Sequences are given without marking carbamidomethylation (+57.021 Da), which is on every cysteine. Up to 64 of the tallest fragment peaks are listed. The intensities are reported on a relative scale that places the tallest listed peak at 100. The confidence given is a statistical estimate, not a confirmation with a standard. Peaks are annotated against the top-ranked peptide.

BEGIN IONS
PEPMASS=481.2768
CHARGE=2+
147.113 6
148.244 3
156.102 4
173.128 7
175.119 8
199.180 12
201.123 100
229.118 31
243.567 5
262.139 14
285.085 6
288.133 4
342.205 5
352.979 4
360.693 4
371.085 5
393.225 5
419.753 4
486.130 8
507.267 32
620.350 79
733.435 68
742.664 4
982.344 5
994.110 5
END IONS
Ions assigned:
175.12	y1
201.12	a2
229.12	b2
342.21	b3
393.23	y3
507.27	y4
620.35	y5
733.44	y6
Rank 1: DIIINAFR
Assignment confidence: 99%
Other candidates: -
Modified residues: none; Elemental formula: C44H72N12O12; Theoretical neutral mass: 960.5393 Da; Precursor error: -0.2 ppm; Cleavages seen: 5 of 7; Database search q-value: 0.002; Species: Caenorhabditis elegans; Observed mass: 960.539 Da; Residues whose order the peaks leave open: D1-I2, A6-F7

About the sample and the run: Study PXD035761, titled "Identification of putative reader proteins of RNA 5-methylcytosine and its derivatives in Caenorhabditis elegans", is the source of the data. In terms of species, the sample is from Caenorhabditis elegans. Sample conditions: material: whole worm lysate, RNA bait pulldown; time: gravid adult; medium: NGM plates with E. coli HB101. Proteolysis: trypsin. Data acquired on Q Exactive. The peak lists were processed by MaxQuant, which moves fragments of known charge to their 1+ m/z.